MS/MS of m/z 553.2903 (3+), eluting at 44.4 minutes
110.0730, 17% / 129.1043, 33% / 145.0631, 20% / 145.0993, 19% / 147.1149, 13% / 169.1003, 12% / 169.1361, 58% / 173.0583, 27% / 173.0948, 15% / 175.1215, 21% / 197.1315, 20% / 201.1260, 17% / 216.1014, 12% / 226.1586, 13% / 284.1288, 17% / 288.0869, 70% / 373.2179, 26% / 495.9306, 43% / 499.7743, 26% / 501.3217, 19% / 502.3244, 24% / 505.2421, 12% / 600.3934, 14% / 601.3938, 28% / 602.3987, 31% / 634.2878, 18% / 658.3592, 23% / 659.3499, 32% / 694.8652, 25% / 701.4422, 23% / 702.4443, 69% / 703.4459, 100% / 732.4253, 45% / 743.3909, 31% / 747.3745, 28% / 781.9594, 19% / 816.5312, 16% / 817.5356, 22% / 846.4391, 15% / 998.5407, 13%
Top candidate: ATPADIDKVIENESR 99%
Molecular formula: C69H116N20O27
Calculated mass: 1656.8319 Da
Precursor mass error: +10.4 ppm
Intensity explained: 24%
Cleavages seen: 8 of 14
Precursor neutral mass: 1656.849 Da
Order not shown by the fragments: A1-T2, D5-K8, N12-S14
Interpreted peaks:
- y1, 175.1215
- y4, 505.2421
- y5, 634.2878
- y6, 747.3745
- y7, 846.4391
- y11++, 659.3499
- y12++, 694.8652
- y13++, 743.3909
- y13+++, 495.9306
- b2, 173.0948
- a2, 145.0993

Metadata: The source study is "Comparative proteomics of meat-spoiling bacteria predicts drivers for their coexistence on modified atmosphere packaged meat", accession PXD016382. Sample conditions: material: bacterial cells; medium: meat simulation medium; time: exponential growth phase. Protein digestion was performed with trypsin. Tandem mass spectra were obtained on Q Exactive HF-X by means of HCD fragmentation.